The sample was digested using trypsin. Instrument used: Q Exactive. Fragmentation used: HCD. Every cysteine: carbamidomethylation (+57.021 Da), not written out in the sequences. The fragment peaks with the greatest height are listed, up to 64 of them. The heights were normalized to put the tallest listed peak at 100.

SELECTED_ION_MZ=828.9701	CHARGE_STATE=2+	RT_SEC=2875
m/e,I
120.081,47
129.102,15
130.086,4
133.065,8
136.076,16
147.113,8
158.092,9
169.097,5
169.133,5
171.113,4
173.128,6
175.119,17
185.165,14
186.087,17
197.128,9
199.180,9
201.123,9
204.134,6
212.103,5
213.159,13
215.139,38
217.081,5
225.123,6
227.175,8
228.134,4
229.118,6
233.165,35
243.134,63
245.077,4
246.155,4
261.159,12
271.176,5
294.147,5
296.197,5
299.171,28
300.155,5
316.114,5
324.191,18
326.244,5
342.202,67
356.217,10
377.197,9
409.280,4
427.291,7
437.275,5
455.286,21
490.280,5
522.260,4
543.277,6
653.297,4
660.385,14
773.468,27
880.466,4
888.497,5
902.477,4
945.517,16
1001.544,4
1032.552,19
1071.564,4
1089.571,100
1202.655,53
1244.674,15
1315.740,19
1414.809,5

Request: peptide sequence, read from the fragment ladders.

The precursor m/z of 828.9701 at charge 2+ translates to a neutral mass of 1655.926 Da.

y ions read from the C-terminal end; the starting point is water plus a proton (19.018):
y1 175.119: +156.101 = R
y2 246.155: +71.036 = A
y3 377.197: +131.042 = M
y4 490.280: +113.083 = L/I
y6 660.385: +170.105 = a gap, perhaps A + V, or G + L/I
y7 773.468: +113.083 = L/I
y8 888.497: +115.029 = D
y9 945.517: +57.020 = G
y10 1032.552: +87.035 = S
y11 1089.571: +57.019 = G
y12 1202.655: +113.084 = L/I
y13 1315.740: +113.085 = L/I
y14 1414.809: +99.069 = V
The gap from the last y ion to the whole peptide (MH+) is 242.12, which corresponds to a gap, perhaps E + L/I, or K + N

b series, read from the N-terminus, beginning at a proton (1.007):
b2 243.134: +242.127 = a gap, perhaps E + L/I, or K + N
b3 342.202: +99.068 = V
b4 455.286: +113.084 = L/I

Together the steps give <242.127>VLLGSGDL<170.105>LMAR, with each open stretch written as its mass. Read L as L or I.

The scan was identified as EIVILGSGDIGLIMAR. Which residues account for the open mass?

Gap 242.127 -> EI (242.127)
Gap 170.105 -> GL (170.106)
The peptide's calculated mass is 1655.928 Da.

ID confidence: firm, 99%
Explained peaks:
  1089.571 y11
  342.202 b3
  243.134 b2
  1202.655 y12
  215.139 a2
  773.468 y7
  455.286 b4
  1315.740 y13
  1032.552 y10
  324.191 b3-18
  175.119 y1
  945.517 y9
  185.165 internal IV-28
  660.385 y6
  213.159 internal IV
  199.180 internal IL-28
  201.123 internal DI-28
  377.197 y3
  158.092 y1-17
  227.175 internal IL
  427.291 a4
  225.123 b2-18
  229.118 internal DI
  1414.809 y14
  490.280 y4
  888.497 y8
  326.244 internal IVI
  437.275 b4-18
  171.113 internal LG
  1071.564 y11-18
  246.155 y2